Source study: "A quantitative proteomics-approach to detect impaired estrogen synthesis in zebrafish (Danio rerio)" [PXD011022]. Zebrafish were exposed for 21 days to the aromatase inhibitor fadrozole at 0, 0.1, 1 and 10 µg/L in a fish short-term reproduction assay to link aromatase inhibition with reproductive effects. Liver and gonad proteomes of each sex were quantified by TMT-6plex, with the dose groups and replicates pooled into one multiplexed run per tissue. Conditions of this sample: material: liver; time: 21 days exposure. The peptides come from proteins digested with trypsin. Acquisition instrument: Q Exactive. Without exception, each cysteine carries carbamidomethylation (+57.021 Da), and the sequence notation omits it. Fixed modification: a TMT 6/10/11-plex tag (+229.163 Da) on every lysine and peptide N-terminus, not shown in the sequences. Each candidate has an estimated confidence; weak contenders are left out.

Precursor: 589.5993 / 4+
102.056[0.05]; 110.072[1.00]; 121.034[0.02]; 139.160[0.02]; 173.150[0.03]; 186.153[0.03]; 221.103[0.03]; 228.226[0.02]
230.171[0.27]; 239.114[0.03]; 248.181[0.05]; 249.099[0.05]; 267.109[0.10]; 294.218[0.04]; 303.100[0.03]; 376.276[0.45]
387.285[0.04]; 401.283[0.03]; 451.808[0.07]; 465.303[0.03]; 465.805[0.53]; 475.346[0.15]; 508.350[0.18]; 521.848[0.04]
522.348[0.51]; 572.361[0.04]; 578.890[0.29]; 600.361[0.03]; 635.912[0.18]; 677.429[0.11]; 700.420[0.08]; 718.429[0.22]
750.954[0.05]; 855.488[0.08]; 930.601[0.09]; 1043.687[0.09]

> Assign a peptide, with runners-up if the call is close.
KLTEIINTEHENVK
Est. probability: 99%
Also possible: none

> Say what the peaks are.
376.28: y1; 475.35: y2; 718.43: y4; 855.49: y5; 294.22: b1++; 401.28: b3++; 930.60: b4; 465.81: b4++; 1043.69: b5; 522.35: b5++; 578.89: b6++; 635.91: b7++; 750.95: b9++; 572.36: y3-NH3; 700.42: y4-H2O; 677.43: b8-H2O++; 239.11: EH-CO internal; 249.10: EH-H2O internal; 267.11: EH internal; 102.06: immonium E; 110.07: immonium H; 230.17: intact tag

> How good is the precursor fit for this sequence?
Theoretical m/z 589.6017; mass error -4.1 ppm.